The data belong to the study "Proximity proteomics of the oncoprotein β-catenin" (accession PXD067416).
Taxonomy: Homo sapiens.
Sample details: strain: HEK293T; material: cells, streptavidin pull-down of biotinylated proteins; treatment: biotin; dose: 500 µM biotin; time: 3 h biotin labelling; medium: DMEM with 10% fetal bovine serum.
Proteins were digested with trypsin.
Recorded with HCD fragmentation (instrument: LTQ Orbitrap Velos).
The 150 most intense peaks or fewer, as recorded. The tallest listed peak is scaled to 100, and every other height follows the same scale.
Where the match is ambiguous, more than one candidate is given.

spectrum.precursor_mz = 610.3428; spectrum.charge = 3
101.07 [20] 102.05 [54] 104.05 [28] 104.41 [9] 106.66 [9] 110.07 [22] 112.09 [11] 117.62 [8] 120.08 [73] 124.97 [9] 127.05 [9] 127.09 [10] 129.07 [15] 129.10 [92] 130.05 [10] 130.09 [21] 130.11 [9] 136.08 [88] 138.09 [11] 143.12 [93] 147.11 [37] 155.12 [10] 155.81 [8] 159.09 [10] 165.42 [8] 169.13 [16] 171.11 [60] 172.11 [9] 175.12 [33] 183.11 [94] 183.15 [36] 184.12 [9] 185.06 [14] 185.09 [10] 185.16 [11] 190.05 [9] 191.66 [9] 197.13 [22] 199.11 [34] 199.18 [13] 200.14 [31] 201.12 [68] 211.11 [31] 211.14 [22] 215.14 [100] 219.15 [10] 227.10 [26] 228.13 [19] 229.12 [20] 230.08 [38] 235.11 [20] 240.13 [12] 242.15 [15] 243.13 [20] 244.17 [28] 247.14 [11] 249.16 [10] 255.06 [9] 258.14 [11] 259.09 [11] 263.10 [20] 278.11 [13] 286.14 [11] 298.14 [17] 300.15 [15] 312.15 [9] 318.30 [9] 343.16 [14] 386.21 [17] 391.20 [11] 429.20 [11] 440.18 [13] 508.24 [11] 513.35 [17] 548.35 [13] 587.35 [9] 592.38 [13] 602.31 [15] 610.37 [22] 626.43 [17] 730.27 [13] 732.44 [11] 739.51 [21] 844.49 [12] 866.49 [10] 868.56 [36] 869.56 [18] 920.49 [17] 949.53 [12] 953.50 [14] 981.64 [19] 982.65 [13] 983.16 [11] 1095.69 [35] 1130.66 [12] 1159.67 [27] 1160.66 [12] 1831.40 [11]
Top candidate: EVDNLYNIEILRLPK
Confidence: 99%
Modified residues: none | Calculated monoisotopic mass: 1828.0094 Da | Mass error: -1.6 ppm | Bond coverage: 9 of 14 | Protein: Borealin (CDCA8, Q53HL2) | Location: 49-63 | Neutral mass: 1828.007 Da
Labelled peaks:
y1-H2O: 129.10
imm. Y: 136.08
a2: 201.12
a1: 102.05
y1: 147.11
y7: 868.56
y9: 1095.69
b2-H2O: 211.11
y2: 244.17
y1-NH3: 130.09
y6: 739.51
b2: 229.12
y8: 981.64
y7 isotope: 869.56
y5: 626.43
y4: 513.35
internal DNL: 343.16
y8 isotope: 982.65
b4-H2O: 440.18
y9++: 548.35
imm. R-NH3: 112.09
internal NLY: 391.20
y1-H2O isotope: 130.11